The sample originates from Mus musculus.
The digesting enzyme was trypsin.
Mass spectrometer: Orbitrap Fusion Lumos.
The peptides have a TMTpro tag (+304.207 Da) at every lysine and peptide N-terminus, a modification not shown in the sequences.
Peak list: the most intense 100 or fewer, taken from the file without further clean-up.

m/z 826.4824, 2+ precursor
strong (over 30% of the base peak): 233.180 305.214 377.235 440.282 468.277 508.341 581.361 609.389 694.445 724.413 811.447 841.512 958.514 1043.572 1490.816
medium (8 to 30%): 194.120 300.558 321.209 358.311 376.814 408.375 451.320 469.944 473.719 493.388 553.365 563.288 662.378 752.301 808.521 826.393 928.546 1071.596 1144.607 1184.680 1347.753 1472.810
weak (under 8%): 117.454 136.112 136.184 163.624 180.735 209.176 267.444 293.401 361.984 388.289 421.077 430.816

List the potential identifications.
* YLLFSN(deam)TGK (confidence 99%)

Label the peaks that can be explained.
* 451.320 = y1
* 508.341 = y2
* 609.389 = y3
* 724.413 = y4
* 811.447 = y5
* 958.514 = y6
* 1071.596 = y7
* 1184.680 = y8
* 468.277 = b1
* 581.361 = b2
* 694.445 = b3
* 841.512 = b4
* 928.546 = b5
* 1043.572 = b6
* 440.282 = a1
* 553.365 = a2
* 305.214 = intact tag